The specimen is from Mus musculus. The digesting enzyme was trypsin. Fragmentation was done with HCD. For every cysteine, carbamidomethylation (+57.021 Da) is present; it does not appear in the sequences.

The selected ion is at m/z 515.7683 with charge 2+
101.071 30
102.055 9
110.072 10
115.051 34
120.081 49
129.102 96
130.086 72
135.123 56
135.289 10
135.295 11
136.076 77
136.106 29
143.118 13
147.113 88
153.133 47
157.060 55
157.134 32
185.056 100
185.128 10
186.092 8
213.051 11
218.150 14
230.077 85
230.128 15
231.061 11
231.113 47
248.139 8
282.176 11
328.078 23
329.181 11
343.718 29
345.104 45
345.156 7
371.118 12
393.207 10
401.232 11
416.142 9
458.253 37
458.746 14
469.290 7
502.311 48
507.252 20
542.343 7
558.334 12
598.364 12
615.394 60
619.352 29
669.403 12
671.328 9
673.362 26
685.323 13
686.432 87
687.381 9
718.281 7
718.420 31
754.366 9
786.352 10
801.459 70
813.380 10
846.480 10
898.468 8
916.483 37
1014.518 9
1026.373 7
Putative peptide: NN[Deamidated]DALRQAK
Match probability: 75%
Other candidates: N[Deamidated]NDALRQAK (20%)
Assigned peaks (top candidate): 147.113 (y(1)), 218.150 (y(2)), 502.311 (y(4)), 615.394 (y(5)), 686.432 (y(6)), 343.718 (y(6)++), 801.459 (y(7)), 401.232 (y(7)++), 916.483 (y(8)), 458.746 (y(8)++), 230.077 (b(2)), 345.104 (b(3)), 416.142 (b(4)), 685.323 (b(6)), 813.380 (b(7)), 129.102 (y(1)-H2O), 130.086 (y(1)-NH3), 329.181 (y(3)-NH3), 598.364 (y(5)-NH3), 669.403 (y(6)-NH3), 898.468 (y(8)-H2O), 213.051 (b(2)-NH3), 328.078 (b(3)-NH3), 507.252 (parent-NH3++), 157.134 (internal AL-CO), 185.128 (internal AL), 231.061 (internal N[Deamidated]D), 469.290 (internal ALRQ), 101.071 (imm. Q)